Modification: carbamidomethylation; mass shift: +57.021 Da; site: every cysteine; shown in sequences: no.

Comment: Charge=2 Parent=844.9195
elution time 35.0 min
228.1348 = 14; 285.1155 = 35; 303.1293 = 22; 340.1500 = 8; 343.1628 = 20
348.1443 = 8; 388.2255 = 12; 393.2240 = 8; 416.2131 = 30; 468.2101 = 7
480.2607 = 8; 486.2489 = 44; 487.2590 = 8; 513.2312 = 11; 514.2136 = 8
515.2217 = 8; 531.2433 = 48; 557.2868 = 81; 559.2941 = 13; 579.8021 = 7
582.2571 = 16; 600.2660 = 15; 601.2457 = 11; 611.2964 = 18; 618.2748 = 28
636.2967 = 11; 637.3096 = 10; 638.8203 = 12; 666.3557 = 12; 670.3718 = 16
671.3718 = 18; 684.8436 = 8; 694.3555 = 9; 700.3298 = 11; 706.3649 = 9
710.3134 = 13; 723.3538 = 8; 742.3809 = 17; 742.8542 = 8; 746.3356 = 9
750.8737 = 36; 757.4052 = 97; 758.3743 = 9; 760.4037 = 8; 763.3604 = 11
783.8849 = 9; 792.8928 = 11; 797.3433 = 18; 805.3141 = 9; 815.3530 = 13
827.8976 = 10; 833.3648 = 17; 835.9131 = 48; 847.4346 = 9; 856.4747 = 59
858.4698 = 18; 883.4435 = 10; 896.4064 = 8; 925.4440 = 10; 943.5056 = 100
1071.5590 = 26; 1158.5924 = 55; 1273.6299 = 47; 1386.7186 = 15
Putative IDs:
#1 STNLDSQSVSIAHAMK [0.99]
PTMs: none
Calculated mass: 1687.8199 Da
Explained intensity: 73%
Bond coverage: 11 of 15
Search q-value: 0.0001
Neutral mass: 1687.824 Da
Explained peaks: int(NL) (228.1348), b_3-18 (285.1155), b_3 (303.1293), int(NLD) (343.1628), int(IAHA) (393.2240), b_4 (416.2131), y_4 (486.2489), b_5-18 (513.2312), b_5-17 (514.2136), b_5 (531.2433), y_5 (557.2868), y_11(2+) (579.8021), b_6-18 (600.2660), b_6-17 (601.2457), b_6 (618.2748), y_12(2+) (637.3096), y_6 (670.3718), y_13-18(2+) (684.8436), b_7 (746.3356), y_14(2+) (750.8737), y_7 (757.4052), b_15-17(2+) (763.3604), y_15-17(2+) (792.8928), b_8-18 (815.3530), b_8 (833.3648), prec-18(2+) (835.9131), y_8 (856.4747), y_9 (943.5056), y_10 (1071.5590), y_11 (1158.5924), y_12 (1273.6299), y_13 (1386.7186)

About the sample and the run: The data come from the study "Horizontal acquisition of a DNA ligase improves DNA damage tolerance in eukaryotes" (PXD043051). The origin of the sample is Adineta vaga. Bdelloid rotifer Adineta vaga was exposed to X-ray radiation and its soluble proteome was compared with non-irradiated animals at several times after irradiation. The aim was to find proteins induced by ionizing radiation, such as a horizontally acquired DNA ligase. The sample: material: whole animal soluble protein extract. For digestion, trypsin was used. Run on timsTOF Pro.